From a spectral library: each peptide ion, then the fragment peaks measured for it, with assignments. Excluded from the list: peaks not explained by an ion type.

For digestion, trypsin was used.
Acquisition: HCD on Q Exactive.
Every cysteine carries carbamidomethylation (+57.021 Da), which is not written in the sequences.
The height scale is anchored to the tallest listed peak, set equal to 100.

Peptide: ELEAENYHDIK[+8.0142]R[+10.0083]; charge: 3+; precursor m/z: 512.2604
102.056 62 a1+
110.072 42 imm. H
136.076 100 imm. Y
173.093 19 internal-EA-CO
183.076 11 internal-EA-H2O
185.128 40 y1+
201.087 18 internal-EA
215.140 48 a2+
225.124 20 b2-H2O+
243.135 11 b2+
315.130 4 internal-AEN
321.238 8 y2+
343.706 20 y5++
354.167 5 b3-H2O+
425.239 11 y6++
434.321 14 y3+
482.264 24 y7++
537.775 12 y8-H2O++
538.274 13 y8-NH3++
546.781 13 y8++
549.345 24 y4+
582.300 29 y9++
637.819 23 y10-H2O++
646.817 14 y10++
686.411 20 y5+
849.460 9 y6+
963.497 8 y7+
Match confidence: near certain

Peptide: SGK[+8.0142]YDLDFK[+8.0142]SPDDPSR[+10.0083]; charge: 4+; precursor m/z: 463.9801
117.067 6 a2+
120.081 46 imm. F
136.076 26 imm. Y
145.061 8 b2+
157.098 6 internal-SP-CO
185.092 8 internal-SP
185.110 33 y3++
185.128 48 y1+
194.138 12 internal-GK[+8.0142]
201.124 9 internal-DL-CO
213.087 8 internal-PD
229.119 5 internal-DL
272.160 32 y2+
281.171 9 b3+
284.187 13 internal-FK[+8.0142]
328.114 7 internal-PDD
351.200 13 y3-H2O+
369.213 100 y3+
444.235 10 b4+
460.232 7 y8++
472.232 7 internal-GK[+8.0142]YD
484.239 12 y4+
486.242 8 internal-DFK[+8.0142]S
541.247 6 b5-H2O+
559.261 34 b5+
672.346 6 b6+
696.320 21 y6+
783.347 18 y7+
Match confidence: near certain

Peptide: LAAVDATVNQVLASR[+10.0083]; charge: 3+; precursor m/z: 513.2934
101.072 28 imm. Q
157.134 60 a2+
185.128 100 b2+
256.165 18 b3+
272.161 14 y2+
343.197 32 y3+
456.281 80 y4+
555.348 35 y5+
683.408 10 y6+
797.448 26 y7+
Match confidence: near certain